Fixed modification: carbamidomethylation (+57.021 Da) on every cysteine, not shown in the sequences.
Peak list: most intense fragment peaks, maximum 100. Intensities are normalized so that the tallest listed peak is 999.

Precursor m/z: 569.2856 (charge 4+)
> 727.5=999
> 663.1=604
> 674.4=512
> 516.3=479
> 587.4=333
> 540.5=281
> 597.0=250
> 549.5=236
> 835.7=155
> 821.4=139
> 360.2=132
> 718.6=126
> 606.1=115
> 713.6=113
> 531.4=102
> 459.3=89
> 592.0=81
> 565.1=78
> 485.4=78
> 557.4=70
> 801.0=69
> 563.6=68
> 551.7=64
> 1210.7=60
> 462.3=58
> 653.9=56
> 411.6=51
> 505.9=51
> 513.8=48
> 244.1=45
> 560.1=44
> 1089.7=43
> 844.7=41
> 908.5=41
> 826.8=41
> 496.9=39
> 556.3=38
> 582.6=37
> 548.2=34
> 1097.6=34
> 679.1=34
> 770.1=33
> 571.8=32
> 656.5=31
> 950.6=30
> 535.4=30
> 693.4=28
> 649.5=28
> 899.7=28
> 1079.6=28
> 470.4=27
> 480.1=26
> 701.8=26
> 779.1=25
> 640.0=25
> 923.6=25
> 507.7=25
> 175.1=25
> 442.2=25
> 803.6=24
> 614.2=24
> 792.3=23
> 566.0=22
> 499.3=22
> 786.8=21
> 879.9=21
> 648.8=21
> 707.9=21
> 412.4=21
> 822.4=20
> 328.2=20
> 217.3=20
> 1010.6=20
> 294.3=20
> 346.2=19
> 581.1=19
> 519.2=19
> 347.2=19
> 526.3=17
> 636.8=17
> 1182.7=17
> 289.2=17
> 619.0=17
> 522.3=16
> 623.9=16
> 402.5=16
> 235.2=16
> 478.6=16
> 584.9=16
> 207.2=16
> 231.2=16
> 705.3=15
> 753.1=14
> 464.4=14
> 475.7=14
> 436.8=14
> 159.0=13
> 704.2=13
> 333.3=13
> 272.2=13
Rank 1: RLTGQHETSSINEFSAGVANR
Confidence: 99%
Close rivals: none
PTMs: none
Formula: C94H152N32O34
Theoretical neutral mass: 2273.1149 Da
Error: -0.7 ppm
Bonds covered: 13 of 20
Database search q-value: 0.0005
Protein match: Glutamine synthetase (LOC110087437, A0A6J0UVP6)
Residues: 299-319
Taxon: Pogona vitticeps
Stretches of unproven order: R1-Q5, E7-T8, A19-N20
Matched peaks: y(1) 175.1, y(3) 360.2, y(4) 459.3, b(8)^2 462.3, y(5)-NH3 499.3, y(5) 516.3, b(10)-H2O^2 540.5, b(10)^2 549.5, b(5) 556.3, y(6) 587.4, b(11)-H2O^2 597.0, b(11)^2 606.1, b(12)^2 663.1, y(7) 674.4, b(6) 693.4, b(13)-H2O^2 or y(14)-NH3^2 718.6, b(13)^2 727.5, b(14)^2 801.0, y(8) 821.4, b(15)-H2O^2 835.7, b(16)^2 879.9, b(17)^2 908.5, b(8) 923.6, y(9) 950.6, b(10)-H2O 1079.6, b(10) 1097.6, b(11) 1210.7

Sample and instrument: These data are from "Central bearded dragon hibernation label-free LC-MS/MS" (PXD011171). Organism(s): Pogona vitticeps. Proteolysis was carried out with trypsin. Recorded on Orbitrap Fusion Lumos. The fragment scans are low resolution (about ±0.5 m/z).